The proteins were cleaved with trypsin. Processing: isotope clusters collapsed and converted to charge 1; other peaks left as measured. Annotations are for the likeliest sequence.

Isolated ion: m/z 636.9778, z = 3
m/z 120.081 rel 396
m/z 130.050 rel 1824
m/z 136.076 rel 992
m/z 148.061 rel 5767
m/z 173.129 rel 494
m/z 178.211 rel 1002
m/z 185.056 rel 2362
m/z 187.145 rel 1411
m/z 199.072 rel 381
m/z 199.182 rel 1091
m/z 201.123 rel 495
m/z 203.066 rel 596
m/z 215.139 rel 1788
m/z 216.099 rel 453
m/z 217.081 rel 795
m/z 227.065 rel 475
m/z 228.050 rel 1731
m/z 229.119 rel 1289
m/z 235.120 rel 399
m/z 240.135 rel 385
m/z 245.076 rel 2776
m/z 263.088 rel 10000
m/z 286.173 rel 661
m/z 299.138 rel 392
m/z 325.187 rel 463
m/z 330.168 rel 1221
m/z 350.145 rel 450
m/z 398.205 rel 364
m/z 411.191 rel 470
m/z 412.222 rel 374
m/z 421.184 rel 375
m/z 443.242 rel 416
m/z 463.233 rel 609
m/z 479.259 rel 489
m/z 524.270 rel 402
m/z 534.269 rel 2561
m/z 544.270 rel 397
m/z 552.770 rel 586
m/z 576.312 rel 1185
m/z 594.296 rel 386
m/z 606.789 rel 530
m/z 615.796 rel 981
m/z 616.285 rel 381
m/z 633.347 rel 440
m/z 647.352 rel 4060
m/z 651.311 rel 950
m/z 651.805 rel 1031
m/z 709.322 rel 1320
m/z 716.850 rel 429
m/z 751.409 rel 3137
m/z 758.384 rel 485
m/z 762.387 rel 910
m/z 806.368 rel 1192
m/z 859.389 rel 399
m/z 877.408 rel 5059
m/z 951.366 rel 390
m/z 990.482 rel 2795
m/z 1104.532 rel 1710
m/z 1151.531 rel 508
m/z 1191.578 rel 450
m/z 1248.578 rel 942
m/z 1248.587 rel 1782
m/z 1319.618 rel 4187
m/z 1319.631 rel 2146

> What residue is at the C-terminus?
E = glutamate.

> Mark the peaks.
{"148.061": "y1 +E", "263.088": "y2 +D", "421.184": "b4", "534.269": "b5 +L", "647.352": "b6 +I", "762.387": "b7 +N[Deamidated]", "877.408": "b8 +D", "990.482": "b9 +I", "1104.532": "b10 +N", "552.770": "b10 2+", "1191.578": "b11 +S", "1248.587": "b12 +G", "1319.618": "b13 +A", "716.850": "b14 2+ +L", "130.050": "y1-H2O", "245.076": "y2-H2O", "859.389": "b8-H2O", "615.796": "b12-H2O 2+", "616.285": "b12-NH3 2+", "651.311": "b13-H2O 2+", "651.805": "b13-NH3 2+", "758.384": "b15-H2O 2+", "187.145": "internal-LT-CO", "201.123": "internal-DL-CO", "215.139": "internal-LT", "216.099": "internal-SGA", "229.119": "internal-DL", "235.120": "internal-PH", "330.168": "internal-TID", "350.145": "internal-PHD", "463.233": "internal-PHDL", "479.259": "internal-HDLI", "576.312": "internal-PHDLI"}

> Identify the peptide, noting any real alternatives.
APHDLIN[Deamidated]DINSGALTIDE
Chance of being right: 0.99

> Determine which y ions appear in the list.
y1 and y2.